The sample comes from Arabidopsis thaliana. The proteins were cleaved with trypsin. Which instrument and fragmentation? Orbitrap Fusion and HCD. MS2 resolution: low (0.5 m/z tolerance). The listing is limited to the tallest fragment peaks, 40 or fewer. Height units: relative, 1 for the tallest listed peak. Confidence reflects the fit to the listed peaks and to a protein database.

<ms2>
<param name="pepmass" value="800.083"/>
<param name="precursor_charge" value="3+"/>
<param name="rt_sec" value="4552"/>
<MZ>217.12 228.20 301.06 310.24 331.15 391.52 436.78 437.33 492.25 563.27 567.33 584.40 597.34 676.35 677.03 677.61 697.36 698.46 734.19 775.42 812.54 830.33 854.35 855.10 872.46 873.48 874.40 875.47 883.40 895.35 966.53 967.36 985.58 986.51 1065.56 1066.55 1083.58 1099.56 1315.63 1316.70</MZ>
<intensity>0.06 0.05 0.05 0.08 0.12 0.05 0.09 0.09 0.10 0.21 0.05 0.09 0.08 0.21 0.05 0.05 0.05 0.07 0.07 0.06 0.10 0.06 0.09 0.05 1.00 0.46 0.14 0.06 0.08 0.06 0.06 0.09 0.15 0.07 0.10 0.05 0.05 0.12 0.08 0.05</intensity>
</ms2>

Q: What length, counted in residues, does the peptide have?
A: It contains 23 residues.

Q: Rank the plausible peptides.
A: AVGENILDATVSENLPVLATDEK
Reliability: confident, 99%

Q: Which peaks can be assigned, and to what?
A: 228.20 [b3], 436.78 [y8²⁺], 492.25 [y4], 563.27 [y5], 567.33 [b6-NH3], 584.40 [b6], 676.35 [y6], 697.36 [b7], 698.46 [b14-H2O²⁺], 775.42 [y7], 812.54 [b16²⁺ or b8], 872.46 [y8], 873.48 [y8 iso1], 883.40 [b9], 966.53 [b10-H2O], 985.58 [y9], 986.51 [y9 iso1], 1065.56 [b11-H2O], 1083.58 [b11], 1099.56 [y10], 1315.63 [y12], 1316.70 [y12 iso1]

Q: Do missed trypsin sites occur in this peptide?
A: No site was missed.

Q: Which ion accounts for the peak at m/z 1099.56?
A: Assignment for m/z 1099.56: y10, i.e. the last 10 residues (NLPVLATDEK), charge 1+.